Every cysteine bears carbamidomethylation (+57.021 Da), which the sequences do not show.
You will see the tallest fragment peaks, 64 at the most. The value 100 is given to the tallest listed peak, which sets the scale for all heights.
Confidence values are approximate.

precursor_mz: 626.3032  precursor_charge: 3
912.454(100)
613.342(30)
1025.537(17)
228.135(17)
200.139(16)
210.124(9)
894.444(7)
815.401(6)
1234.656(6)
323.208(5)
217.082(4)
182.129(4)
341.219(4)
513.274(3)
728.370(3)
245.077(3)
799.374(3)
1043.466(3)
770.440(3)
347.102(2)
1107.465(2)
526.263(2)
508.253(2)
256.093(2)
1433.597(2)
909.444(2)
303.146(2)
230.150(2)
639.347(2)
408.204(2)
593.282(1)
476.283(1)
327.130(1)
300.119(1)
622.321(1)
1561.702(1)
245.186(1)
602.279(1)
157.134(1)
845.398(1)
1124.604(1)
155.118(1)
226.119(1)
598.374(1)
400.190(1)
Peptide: DETKQDKM[Oxidation]DPNDKALL - high
Modifications: oxidation on M8; Chemical formula: C77H129N21O31S; Bond coverage: 6 of 15; Source protein: ABC transmembrane type-1 domain-containing protein (haf-3, O17895); Location: 116-131; Observed mass: 1875.888 Da
Assigned peaks: 217.08 is a2, 245.08 is b2, 245.19 is y2, 602.28 is b5, 770.44 is y7, 845.40 is b7, 1043.47 is b9-CH4SO, 1107.47 is b9, 1433.60 is b12

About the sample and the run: The sample originates from Caenorhabditis elegans. Conditions of this sample: strain: syp-4::ha(ie29); gfp::cosa-1(meIs8); genotype: HA-tagged SYP-4, GFP-tagged COSA-1; material: meiotic nuclei from germline; time: young adult (48 hours after L1); medium: peptone-enriched nematode growth medium with E. coli OP50; treatment: bait: anti-HA antibody (SYP-4::HA); extract: anti-HA immunoprecipitation, in-gel digestion. Protein cleavage by chymotrypsin.